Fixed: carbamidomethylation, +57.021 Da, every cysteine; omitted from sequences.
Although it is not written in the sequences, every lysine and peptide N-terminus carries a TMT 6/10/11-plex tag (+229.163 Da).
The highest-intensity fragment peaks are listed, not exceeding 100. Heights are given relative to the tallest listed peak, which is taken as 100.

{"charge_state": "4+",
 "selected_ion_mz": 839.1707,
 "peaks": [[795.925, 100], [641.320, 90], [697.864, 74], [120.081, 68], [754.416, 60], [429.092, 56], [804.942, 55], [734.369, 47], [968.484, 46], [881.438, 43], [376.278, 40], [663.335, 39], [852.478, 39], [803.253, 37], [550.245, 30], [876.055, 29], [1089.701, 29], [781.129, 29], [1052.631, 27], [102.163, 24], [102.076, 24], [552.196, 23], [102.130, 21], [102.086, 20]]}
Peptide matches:
  YKDEDGDLITIFDSSDLSFAIQCSR	0.90
Mods: only the fixed ones | Elemental formula: C141[13C]8H231N33[15N]2O50S | Calculated mass: 3352.6539 Da | Share of listed intensity explained: 66% | Bonds covered: 9 of 24 | Protein: RCG52996, isoform CRA_a (Tfg, Q6AYR1) | Observed mass: 3352.654 Da | Stretches of unproven order: Y1-D7, I11-L17, Q22-R25
Fragment matches:
m/z 550.245: y4
m/z 663.335: y5
m/z 734.369: y6
m/z 881.438: y7
m/z 968.484: y8
m/z 641.320: b7++
m/z 697.864: b8++
m/z 754.416: b9++
m/z 804.942: b10++
m/z 795.925: b10-H2O++
m/z 852.478: b11-H2O++
m/z 120.081: imm(F)

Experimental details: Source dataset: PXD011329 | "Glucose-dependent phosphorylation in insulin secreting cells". This sample is of Rattus norvegicus origin. Experimental condition: strain: INS-1E; material: cell lysate; medium: Krebs-Ringer bicarbonate HEPES buffer; multiplexed conditions: high glucose 16.7 mM and low glucose 2.5 mM at 5, 30 and 60 min. Proteins were proteolysed with trypsin. MS/MS acquired on LTQ Orbitrap Elite.